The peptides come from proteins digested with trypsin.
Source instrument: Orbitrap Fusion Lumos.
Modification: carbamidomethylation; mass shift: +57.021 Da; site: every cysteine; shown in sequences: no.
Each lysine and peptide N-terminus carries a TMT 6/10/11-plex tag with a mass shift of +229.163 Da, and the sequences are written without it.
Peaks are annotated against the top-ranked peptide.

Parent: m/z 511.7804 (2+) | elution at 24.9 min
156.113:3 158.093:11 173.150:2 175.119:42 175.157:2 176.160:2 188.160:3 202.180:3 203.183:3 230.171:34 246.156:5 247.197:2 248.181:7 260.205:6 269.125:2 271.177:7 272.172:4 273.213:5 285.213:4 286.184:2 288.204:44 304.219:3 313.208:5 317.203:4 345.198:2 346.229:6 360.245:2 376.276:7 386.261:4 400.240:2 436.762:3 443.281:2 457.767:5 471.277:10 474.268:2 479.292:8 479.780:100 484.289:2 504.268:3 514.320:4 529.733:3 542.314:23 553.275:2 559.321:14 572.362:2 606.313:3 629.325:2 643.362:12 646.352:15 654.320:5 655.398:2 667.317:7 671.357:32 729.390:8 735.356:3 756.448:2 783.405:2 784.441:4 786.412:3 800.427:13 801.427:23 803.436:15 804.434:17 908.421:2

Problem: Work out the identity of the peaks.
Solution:
175.119	y(1)
288.204	y(2)
559.321	y(5)
646.352	y(6)
606.313	b(4)
735.356	b(5)
158.093	y(1)-NH3
271.177	y(2)-NH3
629.325	y(6)-NH3
400.240	b(2)-CH4SO
471.277	b(3)-CH4SO
542.314	b(4)-CH4SO
671.357	b(5)-CH4SO
784.441	b(6)-CH4SO
479.780	p-CH4SO²⁺
230.171	whole tag

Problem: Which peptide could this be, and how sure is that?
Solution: M[+15.9949]SAAELR
Assignment confidence: secure

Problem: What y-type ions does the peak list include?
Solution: y1, y2, y5 and y6.

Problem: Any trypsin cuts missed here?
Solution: Count: 0.